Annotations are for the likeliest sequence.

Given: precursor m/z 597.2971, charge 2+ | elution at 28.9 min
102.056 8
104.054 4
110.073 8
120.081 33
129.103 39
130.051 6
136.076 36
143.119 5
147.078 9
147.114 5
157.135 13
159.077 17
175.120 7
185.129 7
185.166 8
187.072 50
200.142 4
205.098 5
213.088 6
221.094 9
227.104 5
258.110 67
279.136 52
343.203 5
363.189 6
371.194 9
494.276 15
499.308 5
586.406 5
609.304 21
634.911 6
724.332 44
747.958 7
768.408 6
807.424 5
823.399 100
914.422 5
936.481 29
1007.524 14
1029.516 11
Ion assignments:
m/z 175.12: y_1+ +R
m/z 494.28: y_4+ +FTA
m/z 609.30: y_5+ +D
m/z 724.33: y_6+ +D
m/z 823.40: y_7+ +V
m/z 936.48: y_8+ +I
m/z 1007.52: y_9+ +A
m/z 187.07: b_2+ +DA
m/z 258.11: b_3+ +A
m/z 371.19: b_4+ +I
m/z 159.08: a_2+
m/z 343.20: a_4+
m/z 157.14: AI-CO internal
m/z 185.13: AI internal
m/z 120.08: immonium F
Assignment: DAAIVDDFTAR
Chance of being right: 99%
Mods: none; Chemical formula: C51H80N14O19; Mass error: +6.1 ppm; Share of listed intensity explained: 62%; Bond coverage: 7 of 10; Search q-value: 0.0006; From protein: Peptidase family M23 (SAMN02745219_00569, A0A1M6C278); Neutral mass: 1192.580 Da

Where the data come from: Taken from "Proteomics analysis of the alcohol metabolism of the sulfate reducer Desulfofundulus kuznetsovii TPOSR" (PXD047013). This sample is of Desulfofundulus sp. TPOSR origin. The peptides come from proteins digested with trypsin. Spectra from Orbitrap Exploris 480, fragmentation method HCD.